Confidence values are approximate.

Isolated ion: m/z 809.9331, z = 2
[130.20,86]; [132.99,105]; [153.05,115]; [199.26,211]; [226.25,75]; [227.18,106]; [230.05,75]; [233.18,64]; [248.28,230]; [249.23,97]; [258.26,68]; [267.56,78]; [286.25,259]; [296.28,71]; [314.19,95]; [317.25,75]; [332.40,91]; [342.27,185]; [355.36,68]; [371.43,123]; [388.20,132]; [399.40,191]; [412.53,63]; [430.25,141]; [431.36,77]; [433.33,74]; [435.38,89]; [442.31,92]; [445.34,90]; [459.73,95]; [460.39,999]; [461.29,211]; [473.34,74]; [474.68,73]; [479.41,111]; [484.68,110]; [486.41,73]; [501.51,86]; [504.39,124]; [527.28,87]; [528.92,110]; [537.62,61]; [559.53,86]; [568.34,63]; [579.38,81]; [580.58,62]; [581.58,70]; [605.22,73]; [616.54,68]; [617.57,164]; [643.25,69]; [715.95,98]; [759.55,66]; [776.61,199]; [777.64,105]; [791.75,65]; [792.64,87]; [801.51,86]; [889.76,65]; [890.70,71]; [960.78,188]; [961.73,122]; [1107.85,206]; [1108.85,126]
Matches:
#1 ILDGLFAIC(cam)GVPDTK - 0.99
Mods: carbamidomethylation on C9
Calculated mass: 1617.8436 Da
Explained intensity: 50%
Interpreted peaks: y1-NH3 = 130.20, a2 = 199.26, b2 = 227.18, y2 = 248.28, a3 = 314.19, b3 = 342.27, a4 = 371.43, b4 = 399.40, y4-H2O = 442.31, y8^2+ = 445.34, y4 = 460.39, y4 isotope = 461.29, y5 = 559.53, y6 = 616.54, y7-NH3 = 759.55, y7 = 776.61, y7 isotope = 777.64, y8 = 889.76, y9 = 960.78, y9 isotope = 961.73, y10 = 1107.85, y10 isotope = 1108.85

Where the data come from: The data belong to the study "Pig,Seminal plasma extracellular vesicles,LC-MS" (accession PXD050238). Origin (species): Sus scrofa domesticus. Sample details: strain: Yorkshire; material: seminal plasma extracellular vesicles; extract: ultracentrifugation-isolated vesicles, urea lysis, FASP trypsin digest. Peptides were generated by digestion with trypsin. How were the spectra acquired? On Orbitrap Fusion, using HCD. MS2 resolution: low (0.5 m/z tolerance).